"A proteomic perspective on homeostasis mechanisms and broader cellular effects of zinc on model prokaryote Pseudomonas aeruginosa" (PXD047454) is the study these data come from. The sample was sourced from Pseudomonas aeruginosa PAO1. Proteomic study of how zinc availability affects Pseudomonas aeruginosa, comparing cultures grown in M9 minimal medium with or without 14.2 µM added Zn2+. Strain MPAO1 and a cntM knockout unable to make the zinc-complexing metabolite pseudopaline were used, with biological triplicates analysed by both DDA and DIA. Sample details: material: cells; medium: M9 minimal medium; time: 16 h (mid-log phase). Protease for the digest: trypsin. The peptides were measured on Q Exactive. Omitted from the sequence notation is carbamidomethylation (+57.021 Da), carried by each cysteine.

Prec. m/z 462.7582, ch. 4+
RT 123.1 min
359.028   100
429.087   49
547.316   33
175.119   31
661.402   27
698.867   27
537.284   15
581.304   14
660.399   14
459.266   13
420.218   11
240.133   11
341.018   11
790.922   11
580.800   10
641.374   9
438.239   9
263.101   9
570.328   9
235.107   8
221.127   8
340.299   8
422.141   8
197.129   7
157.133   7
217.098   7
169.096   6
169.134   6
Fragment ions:
169.134 a2
175.119 y1
197.129 b2
240.133 internal PAA
537.284 y11^2
570.328 y6
580.800 y12^2
581.304 y12^2 13C
641.374 y7
698.867 y14^2
790.922 y16^2
Top hit: VPAAIHVSPEAIAGGPLAR plus a sodium ion in place of a proton (+21.982 Da), site not determined (confidence 0.40)